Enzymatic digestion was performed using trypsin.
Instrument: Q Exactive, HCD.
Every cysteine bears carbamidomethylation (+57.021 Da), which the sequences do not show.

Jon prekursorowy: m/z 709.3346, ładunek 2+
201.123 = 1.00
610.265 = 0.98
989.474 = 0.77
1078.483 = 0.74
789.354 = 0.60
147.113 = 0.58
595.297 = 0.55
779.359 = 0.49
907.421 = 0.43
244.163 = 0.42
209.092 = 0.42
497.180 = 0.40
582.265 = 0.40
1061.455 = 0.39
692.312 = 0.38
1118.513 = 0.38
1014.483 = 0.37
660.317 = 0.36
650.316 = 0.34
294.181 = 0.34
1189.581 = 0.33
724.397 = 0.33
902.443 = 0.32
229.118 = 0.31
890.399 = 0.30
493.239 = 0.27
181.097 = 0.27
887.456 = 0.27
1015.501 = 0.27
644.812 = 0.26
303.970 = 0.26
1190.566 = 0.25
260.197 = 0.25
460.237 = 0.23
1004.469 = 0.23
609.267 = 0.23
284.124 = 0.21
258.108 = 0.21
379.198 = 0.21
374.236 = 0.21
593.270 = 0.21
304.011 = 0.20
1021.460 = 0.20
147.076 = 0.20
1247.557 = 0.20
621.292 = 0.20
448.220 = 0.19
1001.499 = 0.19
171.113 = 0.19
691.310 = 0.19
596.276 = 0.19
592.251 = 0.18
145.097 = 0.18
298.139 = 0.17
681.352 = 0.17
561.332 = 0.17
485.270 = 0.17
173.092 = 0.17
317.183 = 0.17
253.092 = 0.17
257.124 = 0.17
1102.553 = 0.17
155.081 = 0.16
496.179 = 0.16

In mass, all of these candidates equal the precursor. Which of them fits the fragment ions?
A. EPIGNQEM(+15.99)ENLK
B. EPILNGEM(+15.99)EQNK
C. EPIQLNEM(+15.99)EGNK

A; EPIGNQEM(+15.99)ENLK. Matched b and y ions by option: 9 for A, 4 for B and 4 for C.

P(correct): 99%
Fragment matches: 1078.483 y9 | 147.113 y1 | 779.359 y6 | 907.421 y7 | 209.092 b2-H2O | 1061.455 y9-NH3 | 1014.483 y9-CH4SO | 650.316 y5 | 890.399 y7-NH3 | 493.239 b5-H2O | 644.812 y11++ | 260.197 y2 | 379.198 b4-H2O | 374.236 y3 | 1021.460 y8 | 621.292 b6-H2O | 485.270 y4-H2O
Apparently also in the isolation window: ATEESLEAESEPK, charge 2, m/z 710.33; its peaks: 173.092 b2 | 244.163 y2 | 460.237 y4 | 660.317 y6 | 902.443 y8 | 989.474 y9 | 1118.513 y10 | 1247.557 y11